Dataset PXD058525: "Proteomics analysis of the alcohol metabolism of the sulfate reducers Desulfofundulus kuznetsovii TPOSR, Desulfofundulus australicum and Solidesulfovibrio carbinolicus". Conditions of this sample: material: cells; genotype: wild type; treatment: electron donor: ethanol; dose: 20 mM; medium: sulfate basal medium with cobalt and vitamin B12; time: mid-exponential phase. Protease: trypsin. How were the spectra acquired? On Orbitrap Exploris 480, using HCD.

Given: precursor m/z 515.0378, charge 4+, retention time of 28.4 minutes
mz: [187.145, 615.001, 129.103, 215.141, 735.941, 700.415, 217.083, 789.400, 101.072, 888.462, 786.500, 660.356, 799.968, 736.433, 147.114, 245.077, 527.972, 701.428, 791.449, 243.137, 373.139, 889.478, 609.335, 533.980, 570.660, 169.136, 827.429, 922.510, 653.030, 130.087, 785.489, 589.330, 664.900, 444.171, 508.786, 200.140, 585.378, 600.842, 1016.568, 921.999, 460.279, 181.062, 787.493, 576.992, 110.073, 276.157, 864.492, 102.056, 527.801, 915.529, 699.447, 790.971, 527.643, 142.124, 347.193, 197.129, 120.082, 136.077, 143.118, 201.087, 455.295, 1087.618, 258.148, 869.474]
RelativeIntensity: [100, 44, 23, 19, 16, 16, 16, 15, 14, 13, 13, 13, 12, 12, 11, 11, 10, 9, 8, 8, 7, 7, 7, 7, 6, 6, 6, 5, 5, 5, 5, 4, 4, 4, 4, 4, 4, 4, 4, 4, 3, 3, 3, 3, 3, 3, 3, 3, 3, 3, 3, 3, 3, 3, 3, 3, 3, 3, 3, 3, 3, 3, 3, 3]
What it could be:
* TIDEQAAKLAKVEAELAEK (confidence 0.99)
Formula: C89H153N23O32; Precursor error: +8.2 ppm; Intensity explained: 73%; Bond coverage: 17 of 18; Order not shown by the fragments: T1-I2
Annotation: 101.072 is Q immonium | 102.056 is E immonium | 129.103 is y1-H2O | 130.087 is y1-NH3 | 147.114 is y1 | 187.145 is a2 | 197.129 is b2-H2O | 200.140 is int(AK) | 201.087 is int(EA) | 215.141 is b2 | 217.083 is int(DE-CO) | 243.137 is int(EL) | 245.077 is int(DE) | 258.148 is y2-H2O | 276.157 is y2 | 347.193 is y3 | 373.139 is int(DEQ) | 460.279 is y4 | 508.786 is y9²⁺ | 589.330 is y5 | 600.842 is y11²⁺ | 615.001 is y17³⁺ | 660.356 is y6 | 664.900 is y12²⁺ | 700.415 is y13²⁺ | 735.941 is y14²⁺ | 789.400 is y7 | 790.971 is y15-H2O²⁺ | 791.449 is y15-NH3²⁺ | 799.968 is y15²⁺ | 864.492 is y16²⁺ | 888.462 is y8 | 921.999 is y17²⁺ | 1016.568 is y9 | 1087.618 is y10